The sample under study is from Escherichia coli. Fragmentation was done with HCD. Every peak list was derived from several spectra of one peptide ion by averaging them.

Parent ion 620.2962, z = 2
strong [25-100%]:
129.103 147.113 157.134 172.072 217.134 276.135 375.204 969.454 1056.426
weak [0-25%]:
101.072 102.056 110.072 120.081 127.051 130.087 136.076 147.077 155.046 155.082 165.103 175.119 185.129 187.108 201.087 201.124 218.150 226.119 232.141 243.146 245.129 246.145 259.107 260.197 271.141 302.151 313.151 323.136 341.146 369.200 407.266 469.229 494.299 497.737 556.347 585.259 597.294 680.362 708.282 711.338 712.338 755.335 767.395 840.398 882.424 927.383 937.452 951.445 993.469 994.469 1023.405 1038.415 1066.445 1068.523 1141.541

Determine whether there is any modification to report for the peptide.
Modifications to report: none.

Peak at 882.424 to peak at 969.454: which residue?
It works out to 87.030, which fits serine (S) (residue mass 87.032).

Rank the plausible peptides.
GNVSDSGESFIK
Confidence in the match: 99%
Not ruled out: none in contention

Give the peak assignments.
147.113 y(1), 260.197 y(2), 407.266 y(3), 494.299 y(4), 680.362 y(6), 767.395 y(7), 882.424 y(8), 969.454 y(9), 1068.523 y(10), 172.072 b(2), 271.141 b(3), 129.103 y(1)-H2O, 130.087 y(1)-NH3, 951.445 y(9)-H2O, 155.046 b(2)-NH3, 341.146 b(4)-NH3, 243.146 a(3), 187.108 VS internal, 102.056 E immonium, 120.081 F immonium

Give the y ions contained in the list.
y1, y2, y3, y4, y6, y7, y8, y9 and y10.

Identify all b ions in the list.
b2 and b3.